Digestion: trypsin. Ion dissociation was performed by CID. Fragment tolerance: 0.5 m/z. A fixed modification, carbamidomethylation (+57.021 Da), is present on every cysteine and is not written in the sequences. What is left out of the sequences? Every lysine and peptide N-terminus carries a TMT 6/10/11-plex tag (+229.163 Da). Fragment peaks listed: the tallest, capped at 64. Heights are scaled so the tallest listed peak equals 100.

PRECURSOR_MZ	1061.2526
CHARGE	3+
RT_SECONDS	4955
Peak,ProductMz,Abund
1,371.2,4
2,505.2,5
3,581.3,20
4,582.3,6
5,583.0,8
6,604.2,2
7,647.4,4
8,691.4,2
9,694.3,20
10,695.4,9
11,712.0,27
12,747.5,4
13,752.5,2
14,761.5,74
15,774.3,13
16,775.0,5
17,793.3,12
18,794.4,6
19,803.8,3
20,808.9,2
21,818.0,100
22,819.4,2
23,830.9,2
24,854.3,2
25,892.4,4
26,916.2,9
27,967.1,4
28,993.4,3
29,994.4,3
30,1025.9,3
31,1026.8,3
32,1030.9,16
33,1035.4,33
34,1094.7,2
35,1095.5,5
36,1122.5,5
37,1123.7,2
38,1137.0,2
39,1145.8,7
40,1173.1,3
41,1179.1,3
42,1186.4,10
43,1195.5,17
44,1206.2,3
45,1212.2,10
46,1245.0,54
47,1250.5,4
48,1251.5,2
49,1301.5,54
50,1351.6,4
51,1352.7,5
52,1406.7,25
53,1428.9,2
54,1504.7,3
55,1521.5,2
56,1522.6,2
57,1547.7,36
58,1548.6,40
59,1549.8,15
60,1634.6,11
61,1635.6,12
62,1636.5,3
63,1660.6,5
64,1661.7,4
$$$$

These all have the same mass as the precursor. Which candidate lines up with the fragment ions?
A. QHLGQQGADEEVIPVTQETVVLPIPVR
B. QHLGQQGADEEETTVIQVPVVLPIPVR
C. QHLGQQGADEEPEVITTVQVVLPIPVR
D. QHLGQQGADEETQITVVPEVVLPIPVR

Answer: A

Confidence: 99%
Assignments:
- y3, 371.2
- y5, 581.3
- y6, 694.3
- y8, 892.4
- y9, 993.4
- y10, 1122.5
- y11, 1250.5
- y12, 1351.6
- y14, 1547.7
- y14++, 774.3
- y15++, 830.9
- b11++, 712.0
- b12, 1521.5
- b12++, 761.5
- b13, 1634.6
- b13++, 818.0
- b15++, 916.2
- b17++, 1030.9
- b21++, 1245.0
- b22++, 1301.5
- b24++, 1406.7
- y7 or b5, 793.3
- y22++ or b20++, 1195.5
- y5 M+1, 582.3
- y6 M+1, 695.4
- y11 M+1, 1251.5
- b12 M+1, 1522.6
- y14 M+1, 1548.6
- b13 M+1, 1635.6